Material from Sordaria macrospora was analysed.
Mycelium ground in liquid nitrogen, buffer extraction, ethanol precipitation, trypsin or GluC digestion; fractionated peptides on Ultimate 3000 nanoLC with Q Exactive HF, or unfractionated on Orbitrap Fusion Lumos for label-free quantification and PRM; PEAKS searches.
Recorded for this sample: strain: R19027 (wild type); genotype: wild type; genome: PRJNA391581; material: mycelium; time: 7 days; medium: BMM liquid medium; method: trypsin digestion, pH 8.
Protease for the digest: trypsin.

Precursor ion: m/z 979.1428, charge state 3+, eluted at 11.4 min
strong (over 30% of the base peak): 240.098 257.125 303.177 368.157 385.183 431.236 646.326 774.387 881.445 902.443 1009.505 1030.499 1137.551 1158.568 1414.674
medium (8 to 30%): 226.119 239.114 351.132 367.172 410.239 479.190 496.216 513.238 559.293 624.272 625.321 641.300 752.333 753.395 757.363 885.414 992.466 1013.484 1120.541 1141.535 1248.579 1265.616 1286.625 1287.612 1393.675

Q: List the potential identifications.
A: APQLSQQQQQQQQQQQQQQSQQQR [0.99]

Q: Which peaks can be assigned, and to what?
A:
303.18 → y2+
431.24 → y3+
559.29 → y4+
646.33 → y5+
774.39 → y6+
902.44 → y7+
1030.50 → y8+
1158.57 → y9+
1286.63 → y10+
1414.67 → y11+
410.24 → b4+
753.40 → b7+
881.45 → b8+
1009.51 → b9+
1137.55 → b10+
1265.62 → b11+
1393.68 → b12+
757.36 → y6-NH3+
885.41 → y7-NH3+
1013.48 → y8-NH3+
1141.54 → y9-NH3+
992.47 → b9-NH3+
1120.54 → b10-NH3+
226.12 → int(PQ)
257.13 → int(QQ)
385.18 → int(QQQ)
513.24 → int(QQQQ)